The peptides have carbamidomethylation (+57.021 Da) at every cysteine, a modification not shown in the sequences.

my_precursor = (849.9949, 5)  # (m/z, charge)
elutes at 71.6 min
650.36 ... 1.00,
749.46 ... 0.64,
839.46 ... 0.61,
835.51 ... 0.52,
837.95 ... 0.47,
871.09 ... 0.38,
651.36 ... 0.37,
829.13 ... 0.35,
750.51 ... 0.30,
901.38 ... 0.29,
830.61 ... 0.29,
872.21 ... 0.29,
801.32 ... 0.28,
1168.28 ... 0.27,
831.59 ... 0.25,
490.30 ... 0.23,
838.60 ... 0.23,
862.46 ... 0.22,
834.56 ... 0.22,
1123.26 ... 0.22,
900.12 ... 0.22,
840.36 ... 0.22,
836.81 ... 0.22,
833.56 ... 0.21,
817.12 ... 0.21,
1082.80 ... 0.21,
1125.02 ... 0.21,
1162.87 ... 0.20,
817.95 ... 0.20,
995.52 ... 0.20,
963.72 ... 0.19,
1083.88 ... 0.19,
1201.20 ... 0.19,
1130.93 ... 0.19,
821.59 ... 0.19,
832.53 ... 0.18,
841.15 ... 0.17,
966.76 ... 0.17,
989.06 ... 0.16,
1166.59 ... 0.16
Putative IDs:
- EGRPFSGVTACLDFCAHAHRDLHNM(ox)QN(deam)GSTLVCTLTR: tentative, 50%
- EGRPFSGVTACLDFCAHAHRDLHNM(ox)Q(deam)NGSTLVCTLTR: doubtful, 15%
- EGRPFSGVTACLDFCAHAHRDLHN(deam)M(ox)QNGSTLVCTLTR: doubtful, 10%
- EGRPFSGVTACLDFCAHAHRDLHNM(ox)QNGSTLVCTLTR with an M+1 precursor: doubtful, 5%
Measured neutral mass: 4244.938 Da
Annotated peaks (first sequence):
650.36 → y5
749.46 → y6
651.36 → y5 isotope
750.51 → y6 isotope
490.30 → y4
862.46 → y7
989.06 → b18²⁺ or y17²⁺

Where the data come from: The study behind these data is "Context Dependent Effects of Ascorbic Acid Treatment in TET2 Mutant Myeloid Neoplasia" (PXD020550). The biological material was derived from Homo sapiens. The peptides result from digestion with trypsin. The mass spectrometer used was LTQ Orbitrap Elite, with CID as the fragmentation method. Fragments were measured at unit resolution, so match them within 0.5 m/z.